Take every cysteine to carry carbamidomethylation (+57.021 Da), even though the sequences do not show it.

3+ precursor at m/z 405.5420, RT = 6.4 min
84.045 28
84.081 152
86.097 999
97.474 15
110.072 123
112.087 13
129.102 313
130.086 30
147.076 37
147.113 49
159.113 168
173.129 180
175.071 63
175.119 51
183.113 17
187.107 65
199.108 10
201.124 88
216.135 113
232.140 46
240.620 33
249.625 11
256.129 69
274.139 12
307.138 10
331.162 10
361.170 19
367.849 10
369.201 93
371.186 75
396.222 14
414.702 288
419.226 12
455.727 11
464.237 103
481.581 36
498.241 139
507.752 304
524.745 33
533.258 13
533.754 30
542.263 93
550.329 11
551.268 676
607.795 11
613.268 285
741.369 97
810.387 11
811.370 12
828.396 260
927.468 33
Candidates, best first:
  ISSVSKDEHGR (99%)
Molecular formula: C49H83N17O19
Calculated mass: 1213.6051 Da
Precursor mass error: -0.8 ppm
Matched intensity: 89%
From protein: DNA-directed RNA polymerase subunit beta' (rpoC, A0A3G8M113)
Neutral mass: 1213.604 Da
Order not fixed by the main ion series: none
Peak identities:
86.097,immonium L/I
551.268,y10 2+
507.752,y9 2+
414.702,y7 2+
613.268,y5
828.396,y7
173.129,a2
159.113,internal-SV-CO
84.081,immonium K-NH3
498.241,y4
110.072,immonium H
216.135,internal-SK
464.237,y8 2+
741.369,y6
542.263,y10-H2O 2+
369.201,y3
201.124,b2
371.186,y6 2+
256.129,internal-SSV-H2O
187.107,internal-SV
175.071,internal-SS
175.119,y1
232.140,y2
147.076,internal-SS-CO
240.620,y4-H2O 2+
927.468,y8
84.045,immonium E-H2O
361.170,internal-SSVS
183.113,b2-H2O
112.087,immonium R-NH3
811.370,y7-NH3
274.139,internal-SSV
249.625,y4 2+
810.387,y7-H2O
455.727,y8-NH3 2+
367.849,y10 3+
331.162,internal-SKD
307.138,y5 2+

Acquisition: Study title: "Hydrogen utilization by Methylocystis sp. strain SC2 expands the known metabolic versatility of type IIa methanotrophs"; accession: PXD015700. Species of origin: Methylocystis hydrogenophila. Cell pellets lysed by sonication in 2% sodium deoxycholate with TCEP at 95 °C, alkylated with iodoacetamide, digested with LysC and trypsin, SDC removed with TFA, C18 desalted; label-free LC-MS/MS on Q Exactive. Conditions of this sample: strain: SC2; material: cells. Protease used: trypsin. MS instrument: Q Exactive.